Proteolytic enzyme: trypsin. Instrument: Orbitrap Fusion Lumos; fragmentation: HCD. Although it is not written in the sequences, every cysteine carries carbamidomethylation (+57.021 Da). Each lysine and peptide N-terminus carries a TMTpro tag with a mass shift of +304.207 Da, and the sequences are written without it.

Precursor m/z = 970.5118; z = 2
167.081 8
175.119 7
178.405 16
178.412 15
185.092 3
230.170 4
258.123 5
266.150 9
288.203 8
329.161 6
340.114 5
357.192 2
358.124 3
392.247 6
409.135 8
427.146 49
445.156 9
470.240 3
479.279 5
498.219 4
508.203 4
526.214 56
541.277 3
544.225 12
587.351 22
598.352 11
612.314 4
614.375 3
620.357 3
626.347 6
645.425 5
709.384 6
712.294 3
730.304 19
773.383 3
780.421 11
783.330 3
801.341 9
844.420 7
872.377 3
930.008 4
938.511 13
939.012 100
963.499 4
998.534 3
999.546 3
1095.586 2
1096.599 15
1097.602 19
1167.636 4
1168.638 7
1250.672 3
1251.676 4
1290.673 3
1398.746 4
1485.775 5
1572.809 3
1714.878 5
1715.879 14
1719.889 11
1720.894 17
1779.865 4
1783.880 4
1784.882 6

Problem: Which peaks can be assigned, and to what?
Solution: 175.119 -> y1 +R, 288.203 -> y2 +L, 587.351 -> y5 +LGE, 999.546 -> y9, 1096.599 -> y10 +P, 1167.636 -> y11 +A, 392.247 -> b1 +S, 479.279 -> b2 +S, 626.347 -> b3 +F, 773.383 -> b4 +M(+15.99), 844.420 -> b5 +A, 1250.672 -> y12-64, 709.384 -> b4-64, 780.421 -> b5-64, 598.352 -> a3, 938.511 -> precursor-64^2+, 1097.602 -> y10 M+1, 1251.676 -> y12-64 M+1

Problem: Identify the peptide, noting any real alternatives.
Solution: SSFM(+15.99)APPVTDLGELR, 99%

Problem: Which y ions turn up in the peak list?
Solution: y1, y2, y5, y9, y10 and y11.

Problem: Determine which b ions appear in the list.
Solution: b1, b2, b3, b4 and b5.